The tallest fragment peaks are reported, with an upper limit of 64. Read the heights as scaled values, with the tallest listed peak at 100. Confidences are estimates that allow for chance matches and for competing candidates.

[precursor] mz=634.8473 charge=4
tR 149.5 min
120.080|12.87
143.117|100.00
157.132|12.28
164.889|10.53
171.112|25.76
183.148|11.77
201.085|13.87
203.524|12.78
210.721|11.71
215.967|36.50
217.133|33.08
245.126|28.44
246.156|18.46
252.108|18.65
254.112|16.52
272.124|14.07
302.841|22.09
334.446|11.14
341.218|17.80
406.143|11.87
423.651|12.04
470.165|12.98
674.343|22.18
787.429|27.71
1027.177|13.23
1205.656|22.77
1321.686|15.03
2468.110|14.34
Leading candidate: GIEAAIPFAPLHNPAHLIGIEEAR
How sure: 60%
Competing matches: none
Labelled peaks:
246.156	y2+
674.343	y6+
787.429	y7+
1205.656	y11+
171.112	b2+
143.117	a2+
254.112	internal-EAA-H2O
272.124	internal-EAA
120.080	imm. F

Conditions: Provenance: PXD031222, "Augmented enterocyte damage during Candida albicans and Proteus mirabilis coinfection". Species listed for the study: Candida albicans and Proteus mirabilis HI4320. Conditions of this sample: strain: HI4320; medium: KBM cell culture medium; treatment: none (unconditioned medium); time: 5 h. The proteins were cleaved with trypsin. Acquisition was done on Q Exactive HF.